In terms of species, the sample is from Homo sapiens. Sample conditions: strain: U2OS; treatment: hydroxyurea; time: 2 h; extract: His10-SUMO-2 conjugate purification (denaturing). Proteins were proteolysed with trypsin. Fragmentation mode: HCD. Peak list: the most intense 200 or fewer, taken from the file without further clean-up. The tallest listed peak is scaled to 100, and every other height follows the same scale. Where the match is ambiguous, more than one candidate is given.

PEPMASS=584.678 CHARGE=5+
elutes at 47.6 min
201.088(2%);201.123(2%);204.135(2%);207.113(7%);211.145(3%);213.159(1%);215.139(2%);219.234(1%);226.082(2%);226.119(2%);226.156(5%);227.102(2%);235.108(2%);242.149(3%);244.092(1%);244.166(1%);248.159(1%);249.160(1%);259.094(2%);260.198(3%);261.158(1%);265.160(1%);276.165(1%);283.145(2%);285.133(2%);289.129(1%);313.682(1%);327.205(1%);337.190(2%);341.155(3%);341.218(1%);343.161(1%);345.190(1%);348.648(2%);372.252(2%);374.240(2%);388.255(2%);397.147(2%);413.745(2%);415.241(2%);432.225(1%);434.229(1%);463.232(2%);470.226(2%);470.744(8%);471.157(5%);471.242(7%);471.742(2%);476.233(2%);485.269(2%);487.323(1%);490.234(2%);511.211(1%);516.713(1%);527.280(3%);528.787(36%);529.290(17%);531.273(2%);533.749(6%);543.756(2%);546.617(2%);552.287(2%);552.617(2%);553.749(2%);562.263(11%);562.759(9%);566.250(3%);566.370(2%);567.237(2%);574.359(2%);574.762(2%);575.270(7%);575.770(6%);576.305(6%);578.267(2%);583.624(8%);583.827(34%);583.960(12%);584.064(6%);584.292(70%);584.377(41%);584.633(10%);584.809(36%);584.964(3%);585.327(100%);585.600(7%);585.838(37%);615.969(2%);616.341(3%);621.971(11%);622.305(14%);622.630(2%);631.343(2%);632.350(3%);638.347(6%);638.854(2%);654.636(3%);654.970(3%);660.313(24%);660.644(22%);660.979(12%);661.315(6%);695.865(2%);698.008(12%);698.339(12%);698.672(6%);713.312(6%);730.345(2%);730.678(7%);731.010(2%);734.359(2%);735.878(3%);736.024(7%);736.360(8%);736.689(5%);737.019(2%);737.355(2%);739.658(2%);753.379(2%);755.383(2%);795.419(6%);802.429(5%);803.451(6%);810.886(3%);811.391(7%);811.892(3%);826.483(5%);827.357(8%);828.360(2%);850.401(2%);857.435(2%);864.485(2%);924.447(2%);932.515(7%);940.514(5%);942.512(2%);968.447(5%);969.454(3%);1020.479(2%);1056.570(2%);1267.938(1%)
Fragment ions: y9-NH3++ = 528.787, y17+++ = 660.313, y17+++ iso1 = 660.644, y9-NH3++ iso1 = 529.290, y16+++ iso1 = 622.305, y18+++ iso1 = 698.339, y17+++ iso2 = 660.979, y18+++ = 698.008, y16+++ = 621.971, b7 = 827.357, y19+++ iso1 = 736.360, y19+++ = 736.024, y14++ iso1 = 811.391, y11++ = 638.347, y18+++ iso2 = 698.672, b6 = 713.312, y17+++ iso3 = 661.315, y19+++ iso2 = 736.689, b2 = 226.156, y14++ = 810.886, y2 = 260.198, y14++ iso2 = 811.892, y5 = 574.359, precursor++++ = 730.345, y19+++ iso3 = 737.019, y11++ iso1 = 638.854, b4 = 470.226, y12++ = 695.865, b5-NH3 = 567.237, b7 iso1 = 828.360, b4-NH3++ = 227.102, y3 = 374.240, y9-NH3 = 1056.570, b3-H2O = 337.190, y13++ = 753.379, b6-NH3++ = 348.648, a3 = 327.205, y4 = 487.323, NLD internal = 343.161, LNI internal = 341.218, y4++ = 244.166
Proposed peptide: KPEDNENLDDKDDDTTRVDESLNIK selected as M+1 (prob. 90%)
Mods: none
Formula: C118H192N34O52
Calculated monoisotopic mass: 2917.3425 Da
Intensity explained: 30%
Cleavages seen: 14 of 24
From protein: AT-rich interactive domain-containing protein 4B (ARID4B, Q4LE39)
Protein's organism: Homo sapiens
Neutral mass: 2918.354 Da (M+1 peak)
Residues whose order the peaks leave open: K1-P2, E3-D4, N5-E6, D10-K11, T15-E20, I24-K25